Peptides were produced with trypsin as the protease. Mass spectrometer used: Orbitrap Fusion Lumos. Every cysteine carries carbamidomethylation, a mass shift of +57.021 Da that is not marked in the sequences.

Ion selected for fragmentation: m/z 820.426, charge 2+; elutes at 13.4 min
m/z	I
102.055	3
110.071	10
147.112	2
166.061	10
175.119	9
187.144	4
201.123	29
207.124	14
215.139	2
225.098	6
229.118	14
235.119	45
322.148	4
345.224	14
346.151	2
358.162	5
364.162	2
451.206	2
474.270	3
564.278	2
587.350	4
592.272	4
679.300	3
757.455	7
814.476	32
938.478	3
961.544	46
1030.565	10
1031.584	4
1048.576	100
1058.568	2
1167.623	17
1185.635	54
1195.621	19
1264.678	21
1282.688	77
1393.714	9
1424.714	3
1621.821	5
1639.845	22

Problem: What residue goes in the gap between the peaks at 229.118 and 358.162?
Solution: The step is 129.044; glutamate (E) has residue mass 129.043 and matches it.

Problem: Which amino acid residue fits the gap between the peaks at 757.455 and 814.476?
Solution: The spacing of 57.021 matches glycine (G), whose residue mass is 57.021.

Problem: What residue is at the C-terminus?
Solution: R = arginine.

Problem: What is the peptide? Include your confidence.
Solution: DLEPHSFGGLLEGIR
Confidence in the match: 0.99

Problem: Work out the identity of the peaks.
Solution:
y1 175.119
y3 345.224
y4 474.270
y5 587.350
y7 757.455
y8 814.476
y9 961.544
y10 1048.576
y11 1185.635
y12 1282.688
b2 229.118
b3 358.162
b5 592.272
b6 679.300
y10-H2O 1030.565
y11-H2O 1167.623
y12-H2O 1264.678
y13-H2O 1393.714
a2 201.123
a5 564.278
prec 1639.845
internal PH-CO 207.124
internal HS 225.098
internal PH 235.119
internal PHS 322.148
internal EPH-H2O 346.151
internal EPH 364.162
imm E 102.055
imm H 110.071

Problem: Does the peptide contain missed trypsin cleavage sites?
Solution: None present.

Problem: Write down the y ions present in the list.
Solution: y1, y3, y4, y5, y7, y8, y9, y10, y11 and y12.

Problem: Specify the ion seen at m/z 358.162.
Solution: m/z 358.162 is labelled b3, which refers to the first 3 residues (DLE), charge 1+.